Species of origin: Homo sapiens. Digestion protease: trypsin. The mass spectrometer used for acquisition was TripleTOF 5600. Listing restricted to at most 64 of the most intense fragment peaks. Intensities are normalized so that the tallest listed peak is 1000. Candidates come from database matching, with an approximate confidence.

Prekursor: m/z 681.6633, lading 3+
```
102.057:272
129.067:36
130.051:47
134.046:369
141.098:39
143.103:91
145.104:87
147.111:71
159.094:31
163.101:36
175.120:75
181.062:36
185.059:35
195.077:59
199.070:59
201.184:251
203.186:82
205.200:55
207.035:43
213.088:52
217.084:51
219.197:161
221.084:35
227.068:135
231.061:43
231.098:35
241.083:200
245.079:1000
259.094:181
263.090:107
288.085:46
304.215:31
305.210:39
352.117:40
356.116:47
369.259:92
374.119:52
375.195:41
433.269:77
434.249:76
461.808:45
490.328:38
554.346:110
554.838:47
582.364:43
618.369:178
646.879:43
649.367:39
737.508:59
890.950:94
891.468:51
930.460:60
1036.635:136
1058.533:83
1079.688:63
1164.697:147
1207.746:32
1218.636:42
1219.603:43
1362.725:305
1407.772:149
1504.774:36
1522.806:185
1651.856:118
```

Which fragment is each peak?
y1 134.046; y2 263.090; b1 737.508; b1 2+ 369.259; b3 2+ 461.808; b5 1036.635; b6 2+ 554.346; b7 1164.697; b8 2+ 618.369; b9 2+ 646.879; b10 1407.772; b11 1522.806; b12 1651.856; b13 2+ 890.950; y2-H2O 245.079; y3-H2O 374.119; b11-H2O 1504.774; int. GA 129.067; int. DD 231.061; int. EE-CO 231.098; int. EE-H2O 241.083; int. EE 259.094; tag ion 305.210

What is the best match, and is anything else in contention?
[+304.2054]-K[+304.2054]GQGGAGAGDDEEED (secure, 99%)

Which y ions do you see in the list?
y1 and y2.

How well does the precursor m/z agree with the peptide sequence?
That is an error of +1.5 ppm, since the calculated m/z is 681.6623.

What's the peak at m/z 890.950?
m/z 890.950 is identified as b13 2+, representing the first 13 residues (KGQGGAGAGDDEE), charge 2+.